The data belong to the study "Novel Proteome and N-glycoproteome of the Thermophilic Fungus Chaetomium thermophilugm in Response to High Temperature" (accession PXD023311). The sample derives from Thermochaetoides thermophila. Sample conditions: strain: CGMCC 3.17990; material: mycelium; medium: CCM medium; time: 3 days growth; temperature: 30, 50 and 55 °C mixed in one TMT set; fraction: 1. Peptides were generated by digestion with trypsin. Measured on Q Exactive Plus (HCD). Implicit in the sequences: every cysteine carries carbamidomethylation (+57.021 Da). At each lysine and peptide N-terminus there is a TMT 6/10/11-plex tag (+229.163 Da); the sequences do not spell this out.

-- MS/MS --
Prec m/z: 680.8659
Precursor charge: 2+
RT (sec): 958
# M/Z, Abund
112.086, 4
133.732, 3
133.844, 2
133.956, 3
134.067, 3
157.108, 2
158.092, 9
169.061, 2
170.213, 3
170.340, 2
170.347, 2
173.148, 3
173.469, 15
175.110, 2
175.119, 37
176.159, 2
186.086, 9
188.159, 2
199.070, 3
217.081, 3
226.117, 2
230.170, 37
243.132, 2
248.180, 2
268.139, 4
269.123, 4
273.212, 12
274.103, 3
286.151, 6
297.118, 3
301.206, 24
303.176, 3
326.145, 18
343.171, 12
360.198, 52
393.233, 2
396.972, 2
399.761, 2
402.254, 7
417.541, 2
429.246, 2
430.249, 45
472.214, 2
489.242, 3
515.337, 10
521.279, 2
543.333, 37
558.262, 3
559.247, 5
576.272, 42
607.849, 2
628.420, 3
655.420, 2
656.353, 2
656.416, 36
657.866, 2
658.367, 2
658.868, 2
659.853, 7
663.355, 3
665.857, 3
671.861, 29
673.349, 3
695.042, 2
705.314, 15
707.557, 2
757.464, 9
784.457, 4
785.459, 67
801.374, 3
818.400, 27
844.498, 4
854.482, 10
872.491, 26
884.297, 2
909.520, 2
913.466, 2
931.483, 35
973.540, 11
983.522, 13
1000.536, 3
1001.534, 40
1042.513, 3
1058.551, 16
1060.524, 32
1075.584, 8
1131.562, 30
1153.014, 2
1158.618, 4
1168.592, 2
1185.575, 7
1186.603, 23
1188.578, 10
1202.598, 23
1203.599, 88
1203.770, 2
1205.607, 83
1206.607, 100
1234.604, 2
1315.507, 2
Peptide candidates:
1. AEILESEGQR, 99%
Mods: only the fixed ones
Formula: C54[13C]4H98N15[15N]O21
Monoisotopic mass: 1359.7197 Da
Error: -1.8 ppm
Explained intensity: 62%
Bond coverage: 9 of 9
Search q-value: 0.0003
Protein's organism: Chaetomium thermophilum
Measured neutral mass: 1359.717 Da
Peak assignments:
175.119: y1 +R
303.176: y2 +Q
360.198: y3 +G
489.242: y4 +E
576.272: y5 +S
705.314: y6 +E
818.400: y7 +L
931.483: y8 +I
1060.524: y9 +E
301.206: b1 +A
430.249: b2 +E
543.333: b3 +I
656.416: b4 +L
785.459: b5 +E
872.491: b6 +S
1001.534: b7 +E
1058.551: b8 +G
1186.603: b9 +Q
157.108: y1-H2O
158.092: y1-NH3
286.151: y2-NH3
343.171: y3-NH3
472.214: y4-NH3
558.262: y5-H2O
559.247: y5-NH3
801.374: y7-NH3
913.466: y8-H2O
1042.513: y9-H2O
854.482: b6-H2O
983.522: b7-H2O
1168.592: b9-H2O
273.212: a1
402.254: a2
515.337: a3
628.420: a4
757.464: a5
844.498: a6
973.540: a7
1158.618: a9
671.861: p-H2O²⁺
186.086: internal GQ
199.070: internal ES-H2O
217.081: internal ES
243.132: internal EI
274.103: internal SEG
112.086: imm R-NH3
230.170: cleaved tag